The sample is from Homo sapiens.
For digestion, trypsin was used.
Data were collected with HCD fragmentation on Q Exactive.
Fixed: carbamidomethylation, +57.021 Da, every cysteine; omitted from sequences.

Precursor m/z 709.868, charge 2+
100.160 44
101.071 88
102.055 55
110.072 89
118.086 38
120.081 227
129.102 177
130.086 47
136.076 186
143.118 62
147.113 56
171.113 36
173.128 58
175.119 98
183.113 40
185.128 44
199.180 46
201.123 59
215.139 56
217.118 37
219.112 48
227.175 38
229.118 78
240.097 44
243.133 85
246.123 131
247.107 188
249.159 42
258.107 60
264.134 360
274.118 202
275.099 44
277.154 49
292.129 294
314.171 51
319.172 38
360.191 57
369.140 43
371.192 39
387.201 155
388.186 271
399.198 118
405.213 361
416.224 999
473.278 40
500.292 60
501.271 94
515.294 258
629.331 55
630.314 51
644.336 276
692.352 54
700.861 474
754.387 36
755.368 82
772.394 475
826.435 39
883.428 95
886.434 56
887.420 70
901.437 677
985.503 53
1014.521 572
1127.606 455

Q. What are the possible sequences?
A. QYLLEQEVPGSR (confidence 0.99)

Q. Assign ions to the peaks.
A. a1 at 101.071; immonium E at 102.055; immonium Y at 136.076; y1 at 175.119; internal LL-CO at 199.180; internal EV-CO at 201.123; internal LE-CO at 215.139; internal LL at 227.175; internal EV at 229.118; internal EQ-H2O at 240.097; internal LE at 243.133; internal YL-CO at 249.159; internal EQ at 258.107; a2 at 264.134; b2-H2O at 274.118; b2-NH3 at 275.099; internal YL at 277.154; b2 at 292.129; y3 at 319.172; internal LEQ at 371.192; b3-H2O at 387.201; b3-NH3 at 388.186; y4-NH3 at 399.198; b3 at 405.213; y4 at 416.224; b4-NH3 at 501.271; y5 at 515.294; b5-H2O at 629.331; b5-NH3 at 630.314; y6 at 644.336; parent-H2O++ at 700.861; y7-H2O at 754.387; y7-NH3 at 755.368; y7 at 772.394; y8-H2O at 883.428; b7-H2O at 886.434; b7-NH3 at 887.420; y8 at 901.437; b8-H2O at 985.503; y9 at 1014.521; y10 at 1127.606